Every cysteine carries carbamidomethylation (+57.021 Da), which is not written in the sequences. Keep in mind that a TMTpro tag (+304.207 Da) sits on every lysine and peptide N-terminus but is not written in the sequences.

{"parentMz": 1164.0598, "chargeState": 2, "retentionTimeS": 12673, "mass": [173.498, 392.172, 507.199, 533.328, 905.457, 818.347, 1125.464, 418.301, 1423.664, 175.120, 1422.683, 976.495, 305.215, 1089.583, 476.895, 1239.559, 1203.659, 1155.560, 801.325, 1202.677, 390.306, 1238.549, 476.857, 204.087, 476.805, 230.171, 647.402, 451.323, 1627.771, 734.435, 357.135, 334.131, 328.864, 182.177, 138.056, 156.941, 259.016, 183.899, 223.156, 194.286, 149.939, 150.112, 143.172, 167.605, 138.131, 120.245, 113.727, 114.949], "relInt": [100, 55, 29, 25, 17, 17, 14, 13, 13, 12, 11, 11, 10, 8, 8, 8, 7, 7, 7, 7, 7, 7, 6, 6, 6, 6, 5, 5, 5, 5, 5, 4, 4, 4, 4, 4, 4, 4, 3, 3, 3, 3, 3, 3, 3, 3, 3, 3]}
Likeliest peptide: LDQEDALLGSYPVDDGCR, 99%
Modified residues: only the fixed ones
Calculated mass: 2326.1072 Da
Neutral mass: 2326.105 Da
Fragment ions: 175.12: y1, 305.22: intact tag, 390.31: a1, 392.17: y3, 418.30: b1, 507.20: y4, 533.33: b2, 801.33: y7-NH3, 818.35: y7, 905.46: b5, 976.50: b6, 1089.58: b7, 1125.46: y10, 1155.56: parent-NH3²⁺, 1202.68: b8, 1238.55: y11, 1239.56: y11+i, 1422.68: y13

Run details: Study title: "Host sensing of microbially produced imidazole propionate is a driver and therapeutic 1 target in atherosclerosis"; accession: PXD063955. This one is from Mus musculus. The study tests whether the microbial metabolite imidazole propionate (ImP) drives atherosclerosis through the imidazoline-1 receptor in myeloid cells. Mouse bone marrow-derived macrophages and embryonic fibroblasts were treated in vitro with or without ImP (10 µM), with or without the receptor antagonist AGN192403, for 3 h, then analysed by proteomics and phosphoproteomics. The protein sample was treated with trypsin for digestion. Spectra were acquired by HCD fragmentation; the instrument was Orbitrap Fusion.